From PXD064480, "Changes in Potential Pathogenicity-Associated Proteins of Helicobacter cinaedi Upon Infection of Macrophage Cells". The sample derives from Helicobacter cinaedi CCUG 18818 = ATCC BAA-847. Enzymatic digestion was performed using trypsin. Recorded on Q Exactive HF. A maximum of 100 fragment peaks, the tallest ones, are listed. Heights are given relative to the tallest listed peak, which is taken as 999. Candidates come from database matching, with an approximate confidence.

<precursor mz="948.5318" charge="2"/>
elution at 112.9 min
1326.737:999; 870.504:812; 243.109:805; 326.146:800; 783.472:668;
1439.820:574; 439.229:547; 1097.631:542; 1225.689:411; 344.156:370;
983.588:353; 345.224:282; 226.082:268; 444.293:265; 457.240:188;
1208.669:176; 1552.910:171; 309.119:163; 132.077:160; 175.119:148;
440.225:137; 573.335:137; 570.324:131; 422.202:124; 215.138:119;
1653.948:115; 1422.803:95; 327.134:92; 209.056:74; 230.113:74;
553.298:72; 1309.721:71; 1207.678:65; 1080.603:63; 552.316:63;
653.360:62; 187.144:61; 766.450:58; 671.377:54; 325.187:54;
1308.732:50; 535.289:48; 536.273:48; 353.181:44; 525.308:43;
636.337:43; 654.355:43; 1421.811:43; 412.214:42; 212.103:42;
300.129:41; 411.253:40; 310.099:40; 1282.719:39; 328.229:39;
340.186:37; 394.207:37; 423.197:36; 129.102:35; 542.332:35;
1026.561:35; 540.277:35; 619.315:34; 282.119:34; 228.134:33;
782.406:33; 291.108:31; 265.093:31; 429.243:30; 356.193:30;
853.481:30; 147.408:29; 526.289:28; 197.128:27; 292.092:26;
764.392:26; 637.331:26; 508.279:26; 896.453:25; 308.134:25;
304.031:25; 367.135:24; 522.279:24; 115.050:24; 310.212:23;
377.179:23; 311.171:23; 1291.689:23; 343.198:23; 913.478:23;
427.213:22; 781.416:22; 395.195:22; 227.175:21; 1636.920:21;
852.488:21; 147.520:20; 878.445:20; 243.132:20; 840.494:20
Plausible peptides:
* NQTLLTQNLSPIEVGLR (99%)
Modified residues: none
Formula: C82H142N24O27
Mass error: +0.7 ppm
Organism: Helicobacter cinaedi
Observed mass: 1895.049 Da
Residues the ladder does not order: N1-Q2, P11-I12, G15-L16
Ion assignments: y12 = 1326.74, y8 = 870.50, b2 = 243.11, b3-H2O = 326.15, y7 = 783.47, y13 = 1439.82, b4-H2O = 439.23, y10 = 1097.63, y11 = 1225.69, b3 = 344.16, y9 = 983.59, y3 = 345.22, b2-NH3 = 226.08, y4 = 444.29, b4 = 457.24, y11-NH3 = 1208.67, y14 = 1552.91, y1 = 175.12, y5 = 573.34, b5 = 570.32, int(TL) = 215.14, y15 = 1653.95, y13-NH3 = 1422.80, b3-NH3 = 327.13, int(QT) = 230.11, b5-NH3 = 553.30, y12-NH3 = 1309.72, y11-H2O = 1207.68, y10-NH3 = 1080.60, b5-H2O = 552.32, b6-H2O = 653.36, int(TL-CO) = 187.14, y7-NH3 = 766.45, b6 = 671.38, int(QTL-H2O) = 325.19, y12-H2O = 1308.73, y13-H2O = 1421.81, int(QT-H2O) = 212.10, int(PIE) = 340.19, a5 = 542.33, b9 = 1026.56, int(NL) = 228.13, b7-NH3 = 782.41, a4 = 429.24, int(QNL) = 356.19, y8-NH3 = 853.48, int(TL-H2O) = 197.13, b8-NH3 = 896.45, int(QTL) = 343.20, b8 = 913.48, b7-H2O = 781.42, int(LL) = 227.18, y15-NH3 = 1636.92, y8-H2O = 852.49, int(IE) = 243.13